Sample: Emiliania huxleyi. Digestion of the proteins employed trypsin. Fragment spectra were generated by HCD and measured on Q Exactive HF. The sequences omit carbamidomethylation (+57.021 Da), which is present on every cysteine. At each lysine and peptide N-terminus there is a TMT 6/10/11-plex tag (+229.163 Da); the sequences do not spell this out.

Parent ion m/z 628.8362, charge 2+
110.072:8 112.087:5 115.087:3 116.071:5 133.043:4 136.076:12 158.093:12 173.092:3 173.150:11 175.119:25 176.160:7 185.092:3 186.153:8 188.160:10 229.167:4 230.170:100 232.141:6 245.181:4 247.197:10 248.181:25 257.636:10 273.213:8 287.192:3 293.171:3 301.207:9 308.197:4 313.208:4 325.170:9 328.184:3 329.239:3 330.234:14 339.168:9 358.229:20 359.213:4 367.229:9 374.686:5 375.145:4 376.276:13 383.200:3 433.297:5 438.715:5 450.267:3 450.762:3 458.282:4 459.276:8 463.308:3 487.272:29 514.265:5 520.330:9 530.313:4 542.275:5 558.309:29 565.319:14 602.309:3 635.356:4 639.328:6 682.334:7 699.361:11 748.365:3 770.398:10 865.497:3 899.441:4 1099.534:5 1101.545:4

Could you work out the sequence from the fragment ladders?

Neutral mass 1255.658 Da (precursor m/z 628.8362, 2+).

In the y series, reading runs from the C-terminus and begins at water plus a proton (19.018):
y1 175.119: +156.101 = R
y2 232.141: +57.022 = G
y 602.309: +370.168 = unidentified residues
y 699.361: +97.052 = P
y 770.398: +71.037 = A
y 899.441: +129.043 = E
Step from the last y ion to MH+: 357.22 = Q with the terminal +229.16

b series, N-terminal residue first, counted from a proton (1.007):
b1 358.229: +357.222 = Q with the terminal +229.16
b2 487.272: +129.043 = E
b3 558.309: +71.037 = A
b 865.497: +307.188 = unidentified residues
Whole peptide (MH+, less water) minus the last b ion: 373.16 = unidentified residues

From b 865.497, y 602.309 and the neutral mass: 210.13 = maybe L/I + P; order not shown
From b 865.497, y 232.141 and the neutral mass: 160.03 = C(+57.02)

These steps get as far as QEAP[210.13 Da]CGR, leaving the gaps open.

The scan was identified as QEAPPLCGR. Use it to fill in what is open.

The gap of 210.13 is PL, calculated 210.137.
Its calculated mass is 1255.655 Da, and the precursor gives 1255.658.

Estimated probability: 0.99
Ions assigned: {"112.09": "imm R-17", "133.04": "imm C(cam)", "158.09": "y1-17", "175.12": "y1", "230.17": "intact tag", "232.14": "y2", "308.20": "internal-PPL", "330.23": "a1", "358.23": "b1", "375.15": "y3-17", "459.28": "a2", "487.27": "b2", "530.31": "a3", "558.31": "b3", "602.31": "y5", "682.33": "y6-17", "699.36": "y6", "770.40": "y7", "865.50": "b6", "899.44": "y8"}